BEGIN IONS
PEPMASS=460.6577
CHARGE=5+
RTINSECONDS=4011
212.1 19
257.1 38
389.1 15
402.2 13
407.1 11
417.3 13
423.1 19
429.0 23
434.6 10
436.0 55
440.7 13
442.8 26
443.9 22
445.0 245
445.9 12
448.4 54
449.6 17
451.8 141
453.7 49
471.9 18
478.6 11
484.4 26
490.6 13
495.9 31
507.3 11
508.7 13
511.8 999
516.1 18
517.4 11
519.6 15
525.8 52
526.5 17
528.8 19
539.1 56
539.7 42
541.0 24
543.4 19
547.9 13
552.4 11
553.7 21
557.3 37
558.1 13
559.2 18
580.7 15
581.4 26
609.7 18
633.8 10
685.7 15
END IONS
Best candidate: [Carbamidomethyl]-AQPIRWSHWILSHAVALTR, probability 65%
What each peak is:
484.4: y9 2+
257.1: b2
445.0: b10 3+
511.8: b12 3+

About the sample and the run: The sample: material: liver. Digestion enzyme: trypsin. Acquired with CID fragmentation. Low-resolution MS/MS; allow 0.5 m/z on fragment masses.